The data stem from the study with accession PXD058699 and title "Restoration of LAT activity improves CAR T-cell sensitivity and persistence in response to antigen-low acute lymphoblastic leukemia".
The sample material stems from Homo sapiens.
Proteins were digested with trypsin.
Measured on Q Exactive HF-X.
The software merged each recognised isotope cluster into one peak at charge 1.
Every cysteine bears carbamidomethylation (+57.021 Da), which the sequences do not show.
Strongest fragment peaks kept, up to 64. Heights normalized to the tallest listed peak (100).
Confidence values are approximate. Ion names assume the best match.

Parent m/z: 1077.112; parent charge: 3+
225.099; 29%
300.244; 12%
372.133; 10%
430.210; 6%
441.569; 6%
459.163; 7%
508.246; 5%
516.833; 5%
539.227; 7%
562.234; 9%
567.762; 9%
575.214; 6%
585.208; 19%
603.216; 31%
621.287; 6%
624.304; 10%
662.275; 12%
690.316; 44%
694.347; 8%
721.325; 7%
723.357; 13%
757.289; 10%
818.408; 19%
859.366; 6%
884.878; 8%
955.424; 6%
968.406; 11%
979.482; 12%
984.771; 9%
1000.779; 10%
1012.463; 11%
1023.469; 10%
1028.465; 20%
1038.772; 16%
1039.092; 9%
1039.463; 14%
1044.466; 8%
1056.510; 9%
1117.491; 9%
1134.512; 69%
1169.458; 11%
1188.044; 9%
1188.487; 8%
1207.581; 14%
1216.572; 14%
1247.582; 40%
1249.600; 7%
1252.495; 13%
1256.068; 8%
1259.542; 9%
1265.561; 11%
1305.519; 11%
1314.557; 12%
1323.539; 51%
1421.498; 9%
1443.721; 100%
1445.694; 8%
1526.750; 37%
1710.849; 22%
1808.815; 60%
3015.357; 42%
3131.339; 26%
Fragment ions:
* 690.316 = y6
* 818.408 = y7 +K
* 1134.512 = y11
* 567.762 = y11++
* 1247.582 = y12 +I
* 624.304 = y12++
* 1443.721 = y14 +PV
* 1808.815 = y17 +PST(ph)
* 1188.487 = y23++
* 225.099 = b2 +SH
* 372.133 = b3 +M(ox)
* 459.163 = b4 +S
* 603.216 = b6 +GS
* 757.289 = b8 +PG
* 968.406 = b11 +PGG
* 1421.498 = b15
* 1117.491 = y11-NH3
* 1526.750 = y15-H3PO4
* 1710.849 = y17-H3PO4
* 1039.463 = y20-NH3++
* 1188.044 = y24-H3PO4++
* 585.208 = b6-H2O
* 1252.495 = b14-H3PO4
* 1323.539 = b15-H3PO4
* 662.275 = b15-H3PO4++
* 1044.466 = precursor-H3PO4+++
Peptide matches:
1. SHM(ox)SGSPGPGGS(ph)NTAPST(ph)PVIGGSDKPGMEEK, probability 45%
2. SHM(ox)SGSPGPGGSNT(ph)APST(ph)PVIGGSDKPGMEEK, probability 35%
3. other, probability 20%
The fragments leave the site open.
Neutral mass: 3228.314 Da